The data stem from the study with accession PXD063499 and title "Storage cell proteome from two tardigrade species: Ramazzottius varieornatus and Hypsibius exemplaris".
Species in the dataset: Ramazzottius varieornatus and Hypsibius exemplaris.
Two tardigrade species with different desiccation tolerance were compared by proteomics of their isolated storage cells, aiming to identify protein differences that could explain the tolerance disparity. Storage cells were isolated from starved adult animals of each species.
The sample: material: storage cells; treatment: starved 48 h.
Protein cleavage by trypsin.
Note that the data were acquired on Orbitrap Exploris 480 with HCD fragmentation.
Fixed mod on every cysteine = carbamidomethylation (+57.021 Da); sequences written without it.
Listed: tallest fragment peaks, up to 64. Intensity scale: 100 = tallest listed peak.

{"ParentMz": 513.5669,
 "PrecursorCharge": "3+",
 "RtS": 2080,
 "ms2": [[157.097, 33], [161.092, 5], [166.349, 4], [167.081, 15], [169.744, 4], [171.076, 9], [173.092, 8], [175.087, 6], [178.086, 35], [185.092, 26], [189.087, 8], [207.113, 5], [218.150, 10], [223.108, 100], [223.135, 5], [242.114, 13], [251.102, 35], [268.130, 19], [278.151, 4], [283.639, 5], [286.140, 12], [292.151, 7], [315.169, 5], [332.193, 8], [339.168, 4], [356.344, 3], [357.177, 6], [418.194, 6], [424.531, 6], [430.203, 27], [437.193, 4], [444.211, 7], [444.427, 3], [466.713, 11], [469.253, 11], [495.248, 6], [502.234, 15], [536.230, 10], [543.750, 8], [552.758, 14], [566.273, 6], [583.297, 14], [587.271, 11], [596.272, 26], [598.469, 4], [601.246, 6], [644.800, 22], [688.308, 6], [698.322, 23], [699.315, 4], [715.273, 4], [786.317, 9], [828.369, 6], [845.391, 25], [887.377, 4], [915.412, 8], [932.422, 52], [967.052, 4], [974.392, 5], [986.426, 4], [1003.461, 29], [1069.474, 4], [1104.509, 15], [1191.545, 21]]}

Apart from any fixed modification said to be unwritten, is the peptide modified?
No modifications to list.

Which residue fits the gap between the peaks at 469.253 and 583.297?
Gap: 114.044 | Match: asparagine (N) | Residue mass: 114.043

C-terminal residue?
K, that is, lysine.

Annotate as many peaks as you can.
m/z 157.10: internal SP-CO
m/z 161.09: internal ST-CO
m/z 167.08: internal SP-H2O
m/z 171.08: internal ST-H2O
m/z 173.09: internal TA
m/z 185.09: internal SP
m/z 189.09: internal ST
m/z 218.15: y(2)
m/z 223.11: a(2)
m/z 251.10: b(2)
m/z 268.13: internal PST-H2O
m/z 283.64: y(5)-NH3^2
m/z 286.14: internal PST
m/z 292.15: y(5)^2
m/z 315.17: y(3)-NH3
m/z 332.19: y(3)
m/z 357.18: internal PSTA
m/z 430.20: y(12)^3
m/z 437.19: internal NHNA
m/z 444.21: internal PSTAS
m/z 466.71: y(8)^2
m/z 469.25: y(4)
m/z 502.23: y(9)^2
m/z 543.75: y(10)-H2O^2
m/z 552.76: y(10)^2
m/z 566.27: y(5)-NH3
m/z 583.30: y(5)
m/z 587.27: y(11)-H2O^2
m/z 596.27: y(11)^2
m/z 644.80: y(12)^2
m/z 698.32: y(6)
m/z 828.37: y(7)-NH3
m/z 845.39: y(7)
m/z 932.42: y(8)
m/z 986.43: y(9)-NH3
m/z 1003.46: y(9)
m/z 1104.51: y(10)
m/z 1191.55: y(11)

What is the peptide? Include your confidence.
  YSPSTASFDNHNAK	99%